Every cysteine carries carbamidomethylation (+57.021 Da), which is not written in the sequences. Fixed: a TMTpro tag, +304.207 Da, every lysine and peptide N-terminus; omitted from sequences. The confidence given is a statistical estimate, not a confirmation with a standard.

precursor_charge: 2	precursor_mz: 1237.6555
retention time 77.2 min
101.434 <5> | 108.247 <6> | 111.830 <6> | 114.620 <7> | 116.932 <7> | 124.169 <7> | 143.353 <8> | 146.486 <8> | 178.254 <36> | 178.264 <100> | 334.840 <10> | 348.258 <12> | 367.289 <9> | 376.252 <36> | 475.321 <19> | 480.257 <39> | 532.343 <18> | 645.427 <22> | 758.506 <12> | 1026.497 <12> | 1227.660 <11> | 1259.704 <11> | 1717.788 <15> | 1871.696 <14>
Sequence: AVGLISHVLEQNQEGDAAYR
P(correct): 0.90
Could also be: none
Modifications: only the fixed ones | Error: +3.2 ppm | Backbone bonds with an ion: 6 of 19 | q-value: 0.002 | From protein: Methylglutaconyl-CoA hydratase, mitochondrial (Auh, Q9JLZ3) | Taxon: Mus musculus | Order not shown by the fragments: S6-D16, A17-R20
Fragment ions: 348.258 [a1], 376.252 [b1], 475.321 [b2], 480.257 [y4], 532.343 [b3], 645.427 [b4], 758.506 [b5]

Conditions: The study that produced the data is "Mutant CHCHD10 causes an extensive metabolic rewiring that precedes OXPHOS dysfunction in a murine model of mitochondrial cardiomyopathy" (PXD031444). This sample is of Mus musculus origin. Experimental condition: material: heart. Digestion protease: trypsin. Which instrument and fragmentation? Orbitrap Fusion Lumos and HCD.